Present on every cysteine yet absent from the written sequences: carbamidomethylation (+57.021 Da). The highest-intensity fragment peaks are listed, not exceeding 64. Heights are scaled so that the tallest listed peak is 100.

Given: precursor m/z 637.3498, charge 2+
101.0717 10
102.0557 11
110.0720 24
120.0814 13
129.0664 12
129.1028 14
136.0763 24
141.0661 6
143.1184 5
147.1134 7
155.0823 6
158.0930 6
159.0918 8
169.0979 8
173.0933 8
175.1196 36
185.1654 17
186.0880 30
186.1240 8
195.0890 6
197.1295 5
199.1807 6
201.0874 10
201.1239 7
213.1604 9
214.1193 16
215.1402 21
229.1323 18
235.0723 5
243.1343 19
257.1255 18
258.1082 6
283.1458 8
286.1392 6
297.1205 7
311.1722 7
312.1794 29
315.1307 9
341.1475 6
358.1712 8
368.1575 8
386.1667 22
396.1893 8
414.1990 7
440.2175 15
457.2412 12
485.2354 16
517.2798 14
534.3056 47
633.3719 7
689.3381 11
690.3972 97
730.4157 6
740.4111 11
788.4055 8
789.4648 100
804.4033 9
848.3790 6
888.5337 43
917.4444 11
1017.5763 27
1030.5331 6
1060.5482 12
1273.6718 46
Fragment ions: 175.12 y1 +R, 534.31 y4 +PVY, 633.37 y5 +V, 690.40 y6 +G, 789.46 y7 +V, 888.53 y8 +V, 1017.58 y9 +E, 129.07 b2 +AG, 186.09 b3 +G, 257.13 b4 +A, 386.17 b5 +E, 485.24 b6 +V, 517.28 y4-NH3, 368.16 b5-H2O, 101.07 a2, 158.09 a3, 229.13 a4, 358.17 a5, 457.24 a6, 173.09 internal AE-CO, 197.13 internal VP, 201.09 internal AE, 258.11 internal GAE, 315.13 internal GGAE, 102.06 immonium E, 136.08 immonium Y
What it could be:
  AGGAEVVGVPVYR (0.99)
Mods: none; Precursor error: +1.9 ppm; Explained intensity: 59%; Source protein: Bifunctional uroporphyrinogen-III synthetase/response regulator domain protein (SRIMR7_25425, A0ABY3Z5E3); Protein's organism: Streptomyces rimosus; Residues the ladder does not order: A1-G2, P10-Y12

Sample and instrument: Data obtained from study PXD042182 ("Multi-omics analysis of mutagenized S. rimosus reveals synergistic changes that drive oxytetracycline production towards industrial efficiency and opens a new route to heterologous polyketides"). Sample species: Streptomyces rimosus subsp. rimosus. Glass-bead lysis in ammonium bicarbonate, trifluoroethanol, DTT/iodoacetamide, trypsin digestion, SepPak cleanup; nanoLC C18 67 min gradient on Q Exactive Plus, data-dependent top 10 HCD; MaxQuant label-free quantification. Sample details: material: cells. Digest: trypsin. These are deconvoluted peaks, so an ion of higher charge, the precursor included, can appear at its 1+ m/z.